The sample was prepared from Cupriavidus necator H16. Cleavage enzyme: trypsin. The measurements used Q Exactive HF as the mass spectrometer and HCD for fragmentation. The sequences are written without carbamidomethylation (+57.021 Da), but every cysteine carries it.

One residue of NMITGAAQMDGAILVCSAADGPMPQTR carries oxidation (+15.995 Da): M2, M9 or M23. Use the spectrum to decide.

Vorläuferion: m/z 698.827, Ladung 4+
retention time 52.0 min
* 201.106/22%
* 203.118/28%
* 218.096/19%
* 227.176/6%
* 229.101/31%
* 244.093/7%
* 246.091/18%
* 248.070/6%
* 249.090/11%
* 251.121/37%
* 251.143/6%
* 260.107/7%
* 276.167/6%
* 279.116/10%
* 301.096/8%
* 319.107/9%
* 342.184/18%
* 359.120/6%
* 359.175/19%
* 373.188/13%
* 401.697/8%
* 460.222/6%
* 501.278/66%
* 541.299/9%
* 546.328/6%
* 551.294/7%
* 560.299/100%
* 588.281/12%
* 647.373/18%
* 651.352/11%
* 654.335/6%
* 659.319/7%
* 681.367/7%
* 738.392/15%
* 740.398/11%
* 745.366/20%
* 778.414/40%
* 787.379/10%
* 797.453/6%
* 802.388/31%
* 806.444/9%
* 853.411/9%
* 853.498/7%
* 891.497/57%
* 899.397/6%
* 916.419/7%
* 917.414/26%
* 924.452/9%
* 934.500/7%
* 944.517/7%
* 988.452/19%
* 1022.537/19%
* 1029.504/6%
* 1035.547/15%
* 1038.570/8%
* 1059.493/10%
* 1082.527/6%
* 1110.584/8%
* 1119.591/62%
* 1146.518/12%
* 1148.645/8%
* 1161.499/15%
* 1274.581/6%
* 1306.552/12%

M23 bears the modification, and the peptide is NMITGAAQMDGAILVCSAADGPM[+15.9949]PQTR. Evidence: y6 at 745.366, y7 at 802.388 and y8 at 917.414. Fits M23. Does not fit M9. It is M23, and not M2, that fits y6 at 745.366, y7 at 802.388 and y8 at 917.414.

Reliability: 99%
Labelled peaks:
mz,ion
218.10,a2
244.09,int. DGA
246.09,b2
251.14,y4++
276.17,y2
301.10,int. CSA-H2O
319.11,int. CSA
359.18,b3
373.19,y6++
401.70,y7++
460.22,b4
501.28,y4
588.28,b6
659.32,b7
681.37,y6-CH4SO
738.39,y7-CH4SO
745.37,y6
787.38,b8
802.39,y7
853.41,y8-CH4SO
899.40,y8-H2O
917.41,y8
924.45,y9-CH4SO
988.45,y9
1059.49,y10
1082.53,y11-CH4SO
1146.52,y11
1161.50,b12
1274.58,b13
1306.55,y12